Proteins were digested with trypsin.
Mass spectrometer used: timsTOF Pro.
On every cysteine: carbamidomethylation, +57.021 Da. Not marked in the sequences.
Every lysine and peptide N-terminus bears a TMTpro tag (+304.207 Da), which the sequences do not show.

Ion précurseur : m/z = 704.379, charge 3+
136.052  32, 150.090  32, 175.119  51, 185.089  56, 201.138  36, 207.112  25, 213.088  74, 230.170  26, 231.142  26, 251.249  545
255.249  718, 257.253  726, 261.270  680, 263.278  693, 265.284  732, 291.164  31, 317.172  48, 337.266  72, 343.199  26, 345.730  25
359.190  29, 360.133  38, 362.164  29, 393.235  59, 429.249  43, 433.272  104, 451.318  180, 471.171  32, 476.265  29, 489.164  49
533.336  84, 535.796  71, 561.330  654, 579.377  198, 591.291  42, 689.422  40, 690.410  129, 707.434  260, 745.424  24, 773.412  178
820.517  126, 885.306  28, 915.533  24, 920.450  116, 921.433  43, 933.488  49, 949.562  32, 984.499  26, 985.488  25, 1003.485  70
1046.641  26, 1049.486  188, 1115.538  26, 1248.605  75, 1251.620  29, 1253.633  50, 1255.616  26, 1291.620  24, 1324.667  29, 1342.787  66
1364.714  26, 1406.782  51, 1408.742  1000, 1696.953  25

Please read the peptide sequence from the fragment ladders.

The precursor, m/z 704.379 with charge state 3+, has neutral mass 2110.115 Da.

From a start of water plus a proton (19.018), the y ions read from the C-terminal end:
y1 451.318: +432.300 = K(+304.21)
y2 579.377: +128.059 = Q
y3 707.434: +128.057 = Q
y4 820.517: +113.083 = L/I
y5 949.562: +129.045 = E
Final y -> MH+: 1161.56 = an unresolved gap

The b ions, taken from the N-terminus, build up from a proton (1.007):
b1 433.272: +432.265 = Q with the terminal +304.21
b2 561.330: +128.058 = Q
b4 773.412: +212.082 = a gap consistent with D + P
b5 920.450: +147.038 = M(+15.99)
b6 1049.486: +129.036 = E
b8 1291.620: +242.134 = a gap consistent with E + L/I

From b 1049.486, y 949.562 and the neutral mass: 113.08 = L/I

These singly charged ions give only part of the sequence: QQ[gap 212.082]M(ox)ELELQQK. L is written for L/I.

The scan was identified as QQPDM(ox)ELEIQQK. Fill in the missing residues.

212.082 = PD (calculated 212.080)
Total: 2110.123 Da calculated, 2110.115 Da from the precursor.

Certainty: 0.99
Peaks accounted for: 433.272 = b1+, 451.318 = y1+, 489.164 = internal PDM(ox)E, 533.336 = a2+, 561.330 = b2+, 579.377 = y2+, 689.422 = y3-H2O+, 690.410 = y3-NH3+, 707.434 = y3+, 773.412 = b4+, 820.517 = y4+, 920.450 = b5+, 949.562 = y5+, 985.488 = b6-CH4SO+, 1049.486 = b6+, 1291.620 = b8+
Probable co-eluting peptide: TPVSEDMLGR/2 at m/z 704.87, with 175.119 = y1+, 476.265 = y4+, 591.291 = y5+, 933.488 = b6+, 1003.485 = y9+